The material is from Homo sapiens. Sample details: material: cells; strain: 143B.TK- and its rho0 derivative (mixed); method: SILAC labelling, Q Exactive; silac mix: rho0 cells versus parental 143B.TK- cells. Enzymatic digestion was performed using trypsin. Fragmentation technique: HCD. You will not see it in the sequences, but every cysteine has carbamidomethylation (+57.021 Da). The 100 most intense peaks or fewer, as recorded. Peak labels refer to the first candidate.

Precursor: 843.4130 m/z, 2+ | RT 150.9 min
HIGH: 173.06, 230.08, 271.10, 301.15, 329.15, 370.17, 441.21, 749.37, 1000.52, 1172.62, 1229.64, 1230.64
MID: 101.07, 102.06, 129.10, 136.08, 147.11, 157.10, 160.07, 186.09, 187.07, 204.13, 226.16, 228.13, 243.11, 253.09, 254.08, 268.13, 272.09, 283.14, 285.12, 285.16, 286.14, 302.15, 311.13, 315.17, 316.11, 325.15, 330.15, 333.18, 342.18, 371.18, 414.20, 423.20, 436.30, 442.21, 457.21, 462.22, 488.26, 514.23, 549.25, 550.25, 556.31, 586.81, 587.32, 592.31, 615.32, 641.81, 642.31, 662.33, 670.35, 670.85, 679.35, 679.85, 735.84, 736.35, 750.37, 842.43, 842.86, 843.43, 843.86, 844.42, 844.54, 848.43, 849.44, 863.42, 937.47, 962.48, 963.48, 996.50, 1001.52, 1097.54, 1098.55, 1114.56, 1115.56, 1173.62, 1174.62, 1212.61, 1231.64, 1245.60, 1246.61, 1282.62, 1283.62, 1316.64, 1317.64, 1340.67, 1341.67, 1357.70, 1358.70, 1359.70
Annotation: 147.11 = y1 +K, 204.13 = y2 +G, 333.18 = y3 +E, 462.22 = y4 +E, 549.25 = y5 +S, 662.33 = y6 +L, 749.37 = y7 +S, 848.43 = y8 +V, 962.48 = y9 +N, 1172.62 = y11 +PL, 586.81 = y11++, 1229.64 = y12 +G, 615.32 = y12++, 1357.70 = y13 +Q, 679.35 = y13++, 173.06 = b1 +[+43.0058]-E, 230.08 = b2 +G, 329.15 = b3 +V, 457.21 = b4 +Q, 514.23 = b5 +G, 937.47 = b9, 129.10 = y1-H2O, 315.17 = y3-H2O, 1212.61 = y12-NH3, 1340.67 = y13-NH3, 670.35 = y13-H2O++, 311.13 = b3-H2O, 301.15 = a3, 157.10 = internal GV, 186.09 = internal QG, 187.07 = internal EG, 228.13 = internal VQ, 283.14 = internal QGP, 285.16 = internal GVQ, 316.11 = internal EEG, 342.18 = internal GVQG, 101.07 = imm(Q), 102.06 = imm(E), 302.15 = a3 isotope, 330.15 = b3 isotope, 550.25 = y5 isotope, 587.32 = y11++ isotope, 670.85 = y13-H2O++ isotope, 679.85 = y13++ isotope, 750.37 = y7 isotope, 849.44 = y8 isotope, 963.48 = y9 isotope, 1173.62 = y11 isotope, 1174.62 = y11 2nd isotope, 1230.64 = y12 isotope, 1231.64 = y12 2nd isotope, 1358.70 = y13 isotope, 1359.70 = y13 2nd isotope
Proposed peptide: [+43.0058]-EGVQGPLNVSLSEEGK
Reliability: 90%
Chemical formula: C70H116N20O28
Monoisotopic mass: 1684.8268 Da
Share of listed intensity explained: 60%
Cleavages seen: 14 of 15
Precursor neutral mass: 1684.811 Da
Residues the ladder does not order: P6-L7